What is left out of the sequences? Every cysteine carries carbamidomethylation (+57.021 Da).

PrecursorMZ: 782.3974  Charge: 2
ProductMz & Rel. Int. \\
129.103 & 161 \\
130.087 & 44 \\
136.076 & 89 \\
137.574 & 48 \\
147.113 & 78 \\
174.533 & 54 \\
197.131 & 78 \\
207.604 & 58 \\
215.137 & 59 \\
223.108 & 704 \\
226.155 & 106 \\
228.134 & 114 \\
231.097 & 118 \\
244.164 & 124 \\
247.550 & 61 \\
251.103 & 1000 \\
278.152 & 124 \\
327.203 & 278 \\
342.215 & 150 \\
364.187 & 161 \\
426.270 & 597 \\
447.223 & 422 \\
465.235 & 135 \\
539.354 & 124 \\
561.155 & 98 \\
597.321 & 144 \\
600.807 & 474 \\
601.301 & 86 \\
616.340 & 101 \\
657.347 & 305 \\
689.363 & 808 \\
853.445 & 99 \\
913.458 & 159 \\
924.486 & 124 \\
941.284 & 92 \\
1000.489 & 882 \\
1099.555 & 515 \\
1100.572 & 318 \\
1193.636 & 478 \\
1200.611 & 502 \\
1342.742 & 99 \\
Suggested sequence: SYLTVSSHPNSLMK 99%
Mass error: +2.5 ppm
Share of listed intensity explained: 65%
Species: Homo sapiens
Stretches of unproven order: S1-Y2, S7-H8, P9-L12
Matched peaks:
147.11,y(1)
278.15,y(2)
689.36,y(6)
913.46,y(8)
1000.49,y(9)
1099.56,y(10)
1200.61,y(11)
600.81,y(11) 2+
657.35,y(12) 2+
251.10,b(2)
364.19,b(3)
465.24,b(4)
129.10,y(1)-H2O
130.09,y(1)-NH3
447.22,b(4)-H2O
223.11,a(2)
136.08,immonium Y

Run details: The sample material stems from Homo sapiens. Fragmentation: HCD.